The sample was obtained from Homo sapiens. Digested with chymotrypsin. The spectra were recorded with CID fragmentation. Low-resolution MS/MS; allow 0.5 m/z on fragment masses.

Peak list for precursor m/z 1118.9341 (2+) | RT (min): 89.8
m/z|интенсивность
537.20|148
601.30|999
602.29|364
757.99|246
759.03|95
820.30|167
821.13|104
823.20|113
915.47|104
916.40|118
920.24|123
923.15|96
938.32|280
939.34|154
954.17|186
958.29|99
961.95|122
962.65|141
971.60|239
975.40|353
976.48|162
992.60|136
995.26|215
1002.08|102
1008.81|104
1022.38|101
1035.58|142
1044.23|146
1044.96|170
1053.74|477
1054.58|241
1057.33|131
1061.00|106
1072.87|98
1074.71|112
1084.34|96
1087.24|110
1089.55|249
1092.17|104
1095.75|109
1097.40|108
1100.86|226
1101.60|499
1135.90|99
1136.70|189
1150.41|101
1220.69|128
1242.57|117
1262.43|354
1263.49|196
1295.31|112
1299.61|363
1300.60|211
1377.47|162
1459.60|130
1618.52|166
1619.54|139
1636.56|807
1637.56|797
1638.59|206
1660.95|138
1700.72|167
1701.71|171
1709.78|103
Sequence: C(cam)EC(cam)SPGSC(cam)GPGLDC(cam)VPEGDAL (0.90)
Modified residues: carbamidomethylation on C1, carbamidomethylation on C3, carbamidomethylation on C8 and carbamidomethylation on C14
Molecular formula: C87H137N25O36S4
Calculated monoisotopic mass: 2235.8541 Da
Error: -0.2 ppm
Bonds covered: 7 of 20
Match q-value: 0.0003
Organism: Homo sapiens
Observed mass: 2235.854 Da
Specificity: one end was not made by the enzyme
What each peak is: y6 at 601.30 | b15 at 1636.56 | b15 13C at 1637.56 | y6 13C at 602.29 | y13 at 1299.61 | b12 at 1262.43 | y9 at 975.40 | b8 at 938.32 | b9 at 995.26 | y13 13C at 1300.60 | b12 13C at 1263.49 | y17 13C at 1701.71 | y17 at 1700.72 | b15-18 at 1618.52 | b13 at 1377.47 | y9 13C at 976.48 | b8 13C at 939.34 | b4 at 537.20 | b15-18 13C at 1619.54 | y14 at 1459.60 | b8-18 at 920.24 | y12 at 1242.57